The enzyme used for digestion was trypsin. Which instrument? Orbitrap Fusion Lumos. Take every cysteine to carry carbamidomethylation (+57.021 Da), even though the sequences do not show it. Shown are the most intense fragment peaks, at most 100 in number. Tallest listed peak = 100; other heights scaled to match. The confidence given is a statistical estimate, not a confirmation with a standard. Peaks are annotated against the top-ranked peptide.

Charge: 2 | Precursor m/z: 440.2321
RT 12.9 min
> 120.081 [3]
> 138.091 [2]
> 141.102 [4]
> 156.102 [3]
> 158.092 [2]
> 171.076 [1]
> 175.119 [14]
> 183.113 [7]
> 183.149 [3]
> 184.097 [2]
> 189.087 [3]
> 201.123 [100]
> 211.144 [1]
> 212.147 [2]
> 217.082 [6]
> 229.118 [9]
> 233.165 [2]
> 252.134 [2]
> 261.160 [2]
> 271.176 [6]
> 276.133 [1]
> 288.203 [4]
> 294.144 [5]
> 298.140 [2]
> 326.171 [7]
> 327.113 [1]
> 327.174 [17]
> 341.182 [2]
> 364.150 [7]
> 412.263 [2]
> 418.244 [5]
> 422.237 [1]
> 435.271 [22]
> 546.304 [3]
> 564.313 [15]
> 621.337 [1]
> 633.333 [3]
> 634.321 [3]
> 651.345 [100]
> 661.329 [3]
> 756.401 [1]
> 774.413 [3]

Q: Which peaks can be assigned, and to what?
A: 175.12 is y1; 288.20 is y2; 435.27 is y3; 564.31 is y4; 651.35 is y5; 229.12 is b2; 158.09 is y1-NH3; 271.18 is y2-NH3; 418.24 is y3-NH3; 546.30 is y4-H2O; 633.33 is y5-H2O; 634.32 is y5-NH3; 298.14 is b3-H2O; 201.12 is a2; 189.09 is internal SE-CO; 217.08 is internal SE; 233.17 is internal FL-CO; 261.16 is internal FL; 364.15 is internal SEF; 120.08 is imm(F)

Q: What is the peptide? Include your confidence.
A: DLSEFLR
Est. probability: 99%
Not ruled out: none close

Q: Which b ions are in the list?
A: b2.

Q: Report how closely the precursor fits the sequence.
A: From the calculated m/z, 440.2322, an error of -0.2 ppm follows.